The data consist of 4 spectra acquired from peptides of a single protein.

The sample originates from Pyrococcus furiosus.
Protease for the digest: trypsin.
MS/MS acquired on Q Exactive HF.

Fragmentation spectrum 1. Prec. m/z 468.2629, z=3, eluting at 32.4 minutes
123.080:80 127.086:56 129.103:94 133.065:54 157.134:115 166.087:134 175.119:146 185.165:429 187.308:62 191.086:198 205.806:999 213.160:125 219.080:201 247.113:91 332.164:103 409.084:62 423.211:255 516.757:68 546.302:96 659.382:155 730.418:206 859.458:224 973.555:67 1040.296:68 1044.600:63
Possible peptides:
* IVM[Oxidation]ALEALENKR 0.99
Marked peaks:
  175.119 y1
  185.165 a2
  213.160 b2
  332.164 internal M[Oxidation]AL
  546.302 y4
  659.382 y5
  730.418 y6
  859.458 y7

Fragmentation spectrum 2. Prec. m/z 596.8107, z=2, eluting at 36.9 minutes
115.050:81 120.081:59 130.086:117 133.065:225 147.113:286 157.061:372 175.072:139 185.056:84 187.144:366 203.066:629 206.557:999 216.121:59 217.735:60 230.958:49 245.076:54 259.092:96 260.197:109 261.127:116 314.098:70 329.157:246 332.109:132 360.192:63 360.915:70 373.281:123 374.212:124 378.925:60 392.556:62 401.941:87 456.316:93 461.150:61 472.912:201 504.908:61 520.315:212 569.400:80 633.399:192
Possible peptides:
* SDEEVIM[Oxidation]LIK 0.99
Marked peaks:
  130.086 y1-NH3
  147.113 y1
  175.072 a2
  185.056 b2-H2O
  203.066 b2
  260.197 y2
  314.098 b3-H2O
  332.109 b3
  360.192 internal VIM[Oxidation]
  373.281 y3
  374.212 internal IM[Oxidation]L
  456.316 y4-CH4SO
  461.150 b4
  520.315 y4
  569.400 y5-CH4SO
  633.399 y5

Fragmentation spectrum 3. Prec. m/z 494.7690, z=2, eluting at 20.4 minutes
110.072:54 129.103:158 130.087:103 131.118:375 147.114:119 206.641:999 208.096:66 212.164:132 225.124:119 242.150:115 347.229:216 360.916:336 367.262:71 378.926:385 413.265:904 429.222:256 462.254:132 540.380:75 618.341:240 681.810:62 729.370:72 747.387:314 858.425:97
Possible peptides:
* IQEGVDSLK 0.99
Marked peaks:
  129.103 y1-H2O
  130.087 y1-NH3
  147.114 y1
  225.124 b2-NH3
  242.150 b2
  347.229 y3
  429.222 y8-H2O^2
  462.254 y4
  618.341 y6
  729.370 y7-H2O
  747.387 y7
  858.425 y8-NH3

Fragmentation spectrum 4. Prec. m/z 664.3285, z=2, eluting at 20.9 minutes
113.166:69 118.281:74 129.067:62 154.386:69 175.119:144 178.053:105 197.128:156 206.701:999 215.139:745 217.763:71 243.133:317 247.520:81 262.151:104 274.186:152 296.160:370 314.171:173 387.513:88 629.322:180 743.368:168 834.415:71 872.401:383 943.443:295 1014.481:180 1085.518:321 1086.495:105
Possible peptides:
* EIAAAENPEEVR 0.99
Marked peaks:
  175.119 y1
  215.139 a2
  243.133 b2
  274.186 y2
  296.160 b3-H2O
  314.171 b3
  629.322 y5
  743.368 y6
  872.401 y7
  943.443 y8
  1014.481 y9
  1085.518 y10

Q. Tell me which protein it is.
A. Methylmalonyl-CoAdecarboxylase, subunit alpha (PF0671, Q8U305).

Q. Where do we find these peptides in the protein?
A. IQEGVDSLK (135-143), SDEEVIMLIK (233-242), EIAAAENPEEVR (451-462), IVMALEALENKR (498-509).

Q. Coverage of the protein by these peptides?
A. Sequence coverage: 43/522 residues, 8%.